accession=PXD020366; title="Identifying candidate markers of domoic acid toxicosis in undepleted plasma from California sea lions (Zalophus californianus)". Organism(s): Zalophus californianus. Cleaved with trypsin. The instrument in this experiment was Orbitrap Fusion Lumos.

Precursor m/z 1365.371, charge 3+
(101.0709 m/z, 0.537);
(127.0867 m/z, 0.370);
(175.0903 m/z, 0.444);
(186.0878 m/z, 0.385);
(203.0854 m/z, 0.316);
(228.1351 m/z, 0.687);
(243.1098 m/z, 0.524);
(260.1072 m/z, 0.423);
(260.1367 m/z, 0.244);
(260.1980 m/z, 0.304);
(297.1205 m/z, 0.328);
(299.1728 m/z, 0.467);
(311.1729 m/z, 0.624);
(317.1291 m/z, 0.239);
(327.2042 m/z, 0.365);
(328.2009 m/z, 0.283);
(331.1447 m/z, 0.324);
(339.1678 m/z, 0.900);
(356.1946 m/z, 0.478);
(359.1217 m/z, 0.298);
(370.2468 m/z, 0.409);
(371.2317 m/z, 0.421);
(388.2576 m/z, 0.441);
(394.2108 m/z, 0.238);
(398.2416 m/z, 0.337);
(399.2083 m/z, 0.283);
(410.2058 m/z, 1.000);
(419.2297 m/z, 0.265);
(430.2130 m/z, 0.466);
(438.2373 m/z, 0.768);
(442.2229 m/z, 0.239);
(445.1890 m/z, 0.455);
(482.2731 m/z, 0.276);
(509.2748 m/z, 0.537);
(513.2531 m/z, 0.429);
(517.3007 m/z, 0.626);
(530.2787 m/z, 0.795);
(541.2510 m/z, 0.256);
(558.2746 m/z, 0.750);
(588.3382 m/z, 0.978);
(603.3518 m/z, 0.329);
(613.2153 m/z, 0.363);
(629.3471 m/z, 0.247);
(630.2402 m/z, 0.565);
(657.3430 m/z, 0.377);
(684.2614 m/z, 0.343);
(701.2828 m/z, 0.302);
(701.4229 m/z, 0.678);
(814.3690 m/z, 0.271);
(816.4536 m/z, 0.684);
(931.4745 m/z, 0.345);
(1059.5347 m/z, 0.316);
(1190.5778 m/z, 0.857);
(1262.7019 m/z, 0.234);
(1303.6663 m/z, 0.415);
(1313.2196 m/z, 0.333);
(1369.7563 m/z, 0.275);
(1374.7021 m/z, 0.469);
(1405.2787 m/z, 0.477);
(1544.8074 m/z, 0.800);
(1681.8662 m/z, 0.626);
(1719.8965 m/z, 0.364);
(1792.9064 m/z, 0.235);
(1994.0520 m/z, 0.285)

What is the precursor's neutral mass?
4093.091 Da; that is (m/z − 1.00728) times 3.

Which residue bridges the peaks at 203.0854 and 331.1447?
The distance between the peaks is 128.0593, which fits the residue mass of glutamine (Q), 128.0586.

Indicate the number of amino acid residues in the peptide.
39 residues in total.

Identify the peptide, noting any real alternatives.
AMQGGLVGDDENVALTAFVVIALQHGLAIMQDDIAEQLK [near certain, 99%]

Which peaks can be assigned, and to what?
m/z 101.07: imm. Q
m/z 175.09: a2
m/z 186.09: internal QG
m/z 203.09: b2
m/z 228.14: internal GGL
m/z 243.11: internal QGG
m/z 260.11: internal MQ
m/z 260.20: y2
m/z 317.13: internal MQG
m/z 327.20: internal GGLV
m/z 331.14: b3
m/z 356.19: internal QGGL
m/z 359.12: internal DEN
m/z 370.25: y3-18
m/z 371.23: y3-17
m/z 388.26: y3
m/z 398.24: internal NVAL
m/z 419.23: internal TAFV
m/z 445.19: b5
m/z 517.30: y4
m/z 530.28: a6
m/z 541.25: b6-17
m/z 558.27: b6
m/z 588.34: y5
m/z 629.35: a7
m/z 657.34: b7
m/z 701.42: y6
m/z 816.45: y7
m/z 931.47: y8
m/z 1059.53: y9
m/z 1190.58: y10
m/z 1303.67: y11
m/z 1374.70: y12
m/z 1544.81: y14
m/z 1681.87: y15
m/z 1792.91: y16-17
m/z 1994.05: y18

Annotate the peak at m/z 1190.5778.
m/z 1190.5778 is labelled y10, which refers to the last 10 residues (MQDDIAEQLK), charge 1+.

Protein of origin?
Complement C4-B-like (LOC113927201, A0A6J2DQU4), residues 1125 to 1163.

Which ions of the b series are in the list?
b2, b3, b5, b6 and b7.

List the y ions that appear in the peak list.
y2, y3, y4, y5, y6, y7, y8, y9, y10, y11, y12, y14, y15 and y18.